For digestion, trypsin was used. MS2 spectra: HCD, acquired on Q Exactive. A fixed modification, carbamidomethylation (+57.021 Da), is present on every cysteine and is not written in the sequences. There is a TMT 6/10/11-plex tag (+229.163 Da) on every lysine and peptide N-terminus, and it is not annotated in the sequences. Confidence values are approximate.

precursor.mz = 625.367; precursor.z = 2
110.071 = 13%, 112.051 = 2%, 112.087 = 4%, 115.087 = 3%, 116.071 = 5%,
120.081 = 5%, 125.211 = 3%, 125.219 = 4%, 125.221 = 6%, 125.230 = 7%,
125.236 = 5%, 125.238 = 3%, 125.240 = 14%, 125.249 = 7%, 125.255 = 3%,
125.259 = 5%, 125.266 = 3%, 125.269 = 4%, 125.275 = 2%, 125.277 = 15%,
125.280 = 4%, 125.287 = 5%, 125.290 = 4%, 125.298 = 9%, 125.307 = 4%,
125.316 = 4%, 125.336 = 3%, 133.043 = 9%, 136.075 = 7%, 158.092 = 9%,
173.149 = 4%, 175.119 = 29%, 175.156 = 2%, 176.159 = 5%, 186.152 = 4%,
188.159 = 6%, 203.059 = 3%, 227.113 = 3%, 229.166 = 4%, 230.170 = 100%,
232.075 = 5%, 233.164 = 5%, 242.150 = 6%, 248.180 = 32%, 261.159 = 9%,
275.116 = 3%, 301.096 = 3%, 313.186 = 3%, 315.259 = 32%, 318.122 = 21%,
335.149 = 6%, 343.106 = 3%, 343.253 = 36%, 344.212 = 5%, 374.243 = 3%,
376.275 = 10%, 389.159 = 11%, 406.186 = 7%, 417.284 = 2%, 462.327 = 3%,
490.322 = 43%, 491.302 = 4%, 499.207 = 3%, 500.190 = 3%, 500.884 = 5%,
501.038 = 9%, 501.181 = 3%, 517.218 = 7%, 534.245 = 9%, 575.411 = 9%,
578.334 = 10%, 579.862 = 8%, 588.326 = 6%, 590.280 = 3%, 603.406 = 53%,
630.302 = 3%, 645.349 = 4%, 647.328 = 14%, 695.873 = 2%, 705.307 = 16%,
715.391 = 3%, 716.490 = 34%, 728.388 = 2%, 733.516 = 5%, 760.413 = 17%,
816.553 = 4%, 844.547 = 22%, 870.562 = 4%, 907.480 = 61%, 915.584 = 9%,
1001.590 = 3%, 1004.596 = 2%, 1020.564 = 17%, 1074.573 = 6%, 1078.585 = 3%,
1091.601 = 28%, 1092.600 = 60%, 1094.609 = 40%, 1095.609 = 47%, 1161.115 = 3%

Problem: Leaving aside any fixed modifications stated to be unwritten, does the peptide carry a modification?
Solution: Negative.

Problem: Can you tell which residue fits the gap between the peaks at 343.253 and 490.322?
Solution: The gap equals 147.069 and corresponds to phenylalanine (F), which has a residue mass of 147.068.

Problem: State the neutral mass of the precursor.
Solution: From (m/z − 1.00728) × 2 we get 1248.719 Da.

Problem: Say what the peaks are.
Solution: 175.119 (y1 +R) | 335.149 (y2 +C) | 406.186 (y3 +A) | 534.245 (y4 +Q) | 647.328 (y5 +L) | 760.413 (y6 +I) | 907.480 (y7 +F) | 343.253 (b1 +I) | 490.322 (b2 +F) | 603.406 (b3 +I) | 716.490 (b4 +L) | 844.547 (b5 +Q) | 915.584 (b6 +A) | 158.092 (y1-NH3) | 318.122 (y2-NH3) | 389.159 (y3-NH3) | 517.218 (y4-NH3) | 630.302 (y5-NH3) | 315.259 (a1) | 462.327 (a2) | 575.411 (a3) | 816.553 (a5) | 313.186 (internal-LQA) | 374.243 (internal-FIL) | 112.087 (Imm-R-NH3) | 120.081 (Imm-F) | 133.043 (Imm-C(cam)) | 230.170 (cleaved tag)

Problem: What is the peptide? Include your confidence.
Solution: IFILQACR (0.99)

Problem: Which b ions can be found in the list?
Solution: b1, b2, b3, b4, b5 and b6.

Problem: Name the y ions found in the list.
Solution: y1, y2, y3, y4, y5, y6 and y7.